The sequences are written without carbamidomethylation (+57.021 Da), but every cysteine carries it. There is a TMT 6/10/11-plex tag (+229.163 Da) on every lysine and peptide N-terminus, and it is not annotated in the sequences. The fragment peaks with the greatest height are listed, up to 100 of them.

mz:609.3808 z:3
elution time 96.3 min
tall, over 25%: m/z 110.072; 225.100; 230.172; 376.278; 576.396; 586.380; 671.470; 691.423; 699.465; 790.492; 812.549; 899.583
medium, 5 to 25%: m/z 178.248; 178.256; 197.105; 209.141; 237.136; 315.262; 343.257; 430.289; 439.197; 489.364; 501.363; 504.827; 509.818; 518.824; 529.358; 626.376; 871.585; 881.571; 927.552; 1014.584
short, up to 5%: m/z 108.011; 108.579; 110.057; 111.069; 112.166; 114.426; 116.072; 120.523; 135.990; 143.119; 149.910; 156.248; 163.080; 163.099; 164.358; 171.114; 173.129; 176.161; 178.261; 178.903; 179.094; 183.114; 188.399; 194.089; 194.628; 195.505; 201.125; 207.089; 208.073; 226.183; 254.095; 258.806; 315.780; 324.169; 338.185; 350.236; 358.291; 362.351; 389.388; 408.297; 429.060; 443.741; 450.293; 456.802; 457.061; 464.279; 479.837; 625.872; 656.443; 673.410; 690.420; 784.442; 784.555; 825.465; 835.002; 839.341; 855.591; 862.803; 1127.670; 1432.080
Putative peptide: LSVGIISHVDSIK
Confidence: 99%
Mods: only the fixed ones; Calculated monoisotopic mass: 1825.1079 Da; Explained intensity: 87%; Cleavages seen: 12 of 12; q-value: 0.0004; Neutral mass: 1825.121 Da
Ion assignments:
| m/z | ion |
|---|---|
| 110.07 | Imm-H |
| 143.12 | GI-28 internal |
| 171.11 | GI internal |
| 173.13 | IS-28 internal |
| 183.11 | IS-18 internal |
| 197.11 | SH-28 internal |
| 201.13 | IS internal |
| 207.09 | SH-18 internal |
| 209.14 | HV-28 internal |
| 225.10 | SH internal |
| 230.17 | intact tag |
| 237.14 | HV internal |
| 315.26 | a1 |
| 324.17 | SHV internal |
| 338.19 | ISH internal |
| 343.26 | b1 |
| 376.28 | y1 |
| 430.29 | b2 |
| 439.20 | SHVD internal |
| 464.28 | y6^2 |
| 489.36 | y2 |
| 501.36 | a3 |
| 509.82 | b8-18^2 |
| 518.82 | b8^2 |
| 529.36 | b3 |
| 576.40 | y3 |
| 586.38 | b4 |
| 625.87 | b10^2 |
| 626.38 | b10^2 13C |
| 671.47 | a5 |
| 673.41 | y4-18 |
| 691.42 | y4 |
| 699.47 | b5 |
| 784.56 | a6 |
| 790.49 | y5 |
| 812.55 | b6 |
| 871.59 | a7 |
| 881.57 | b7-18 |
| 899.58 | b7 |
| 927.55 | y6 |
| 1014.58 | y7 |
| 1127.67 | y8 |

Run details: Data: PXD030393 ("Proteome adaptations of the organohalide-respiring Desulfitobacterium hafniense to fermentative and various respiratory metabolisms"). Sample source (organism): Desulfitobacterium hafniense DCB-2. Conditions of this sample: strain: DCB-2; material: cells; extract: OFF-Gel peptide fraction; fraction: 09. The protein sample was treated with trypsin for digestion. Fragment spectra were generated by HCD and measured on Orbitrap Fusion Lumos.